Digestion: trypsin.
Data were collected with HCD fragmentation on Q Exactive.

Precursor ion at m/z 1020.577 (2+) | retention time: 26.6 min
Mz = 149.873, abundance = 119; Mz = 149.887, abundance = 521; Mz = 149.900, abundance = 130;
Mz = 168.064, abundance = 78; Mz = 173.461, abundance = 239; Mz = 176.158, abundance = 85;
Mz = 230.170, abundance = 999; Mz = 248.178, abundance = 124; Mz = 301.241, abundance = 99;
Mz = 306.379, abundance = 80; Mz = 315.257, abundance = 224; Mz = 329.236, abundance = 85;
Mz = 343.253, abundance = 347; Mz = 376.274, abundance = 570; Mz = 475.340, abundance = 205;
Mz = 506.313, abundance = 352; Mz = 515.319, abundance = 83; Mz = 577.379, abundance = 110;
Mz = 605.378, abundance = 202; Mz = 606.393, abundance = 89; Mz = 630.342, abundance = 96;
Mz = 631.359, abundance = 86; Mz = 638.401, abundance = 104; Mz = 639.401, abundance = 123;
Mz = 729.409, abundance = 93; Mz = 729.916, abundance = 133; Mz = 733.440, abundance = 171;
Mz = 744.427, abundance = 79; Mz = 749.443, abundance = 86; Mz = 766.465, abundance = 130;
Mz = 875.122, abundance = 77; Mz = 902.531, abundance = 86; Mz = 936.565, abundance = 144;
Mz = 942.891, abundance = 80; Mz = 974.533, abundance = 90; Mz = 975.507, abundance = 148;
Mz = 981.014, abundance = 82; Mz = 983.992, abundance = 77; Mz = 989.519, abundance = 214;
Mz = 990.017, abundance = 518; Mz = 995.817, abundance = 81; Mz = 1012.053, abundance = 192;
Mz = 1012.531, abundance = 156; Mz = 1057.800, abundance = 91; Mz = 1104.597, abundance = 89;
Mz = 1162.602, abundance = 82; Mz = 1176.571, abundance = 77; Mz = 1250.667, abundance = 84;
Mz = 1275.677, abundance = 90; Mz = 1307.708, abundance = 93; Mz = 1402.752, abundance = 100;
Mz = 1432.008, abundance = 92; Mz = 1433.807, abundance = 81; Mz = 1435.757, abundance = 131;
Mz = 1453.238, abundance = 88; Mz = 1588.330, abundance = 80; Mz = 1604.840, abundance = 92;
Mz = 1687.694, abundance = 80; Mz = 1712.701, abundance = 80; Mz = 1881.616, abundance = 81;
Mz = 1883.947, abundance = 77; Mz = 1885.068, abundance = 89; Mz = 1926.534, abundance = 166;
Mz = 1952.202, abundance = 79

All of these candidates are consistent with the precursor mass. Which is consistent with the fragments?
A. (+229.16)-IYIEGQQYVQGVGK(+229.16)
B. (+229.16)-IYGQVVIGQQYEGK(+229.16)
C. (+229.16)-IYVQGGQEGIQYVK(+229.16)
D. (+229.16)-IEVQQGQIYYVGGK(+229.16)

(+229.16)-IYVQGGQEGIQYVK(+229.16), labeled C.

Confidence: confident
Matched peaks:
y1	376.274
y2	475.340
y3	638.401
y4	766.465
y6	936.565
y9	1250.667
y10	1307.708
y11	1435.757
b1	343.253
b2	506.313
b3	605.378
b4	733.440
b8	1104.597
b11	1402.752
y4-NH3	749.443
a1	315.257
a3	577.379
prec-NH3++	1012.053
intact tag	230.170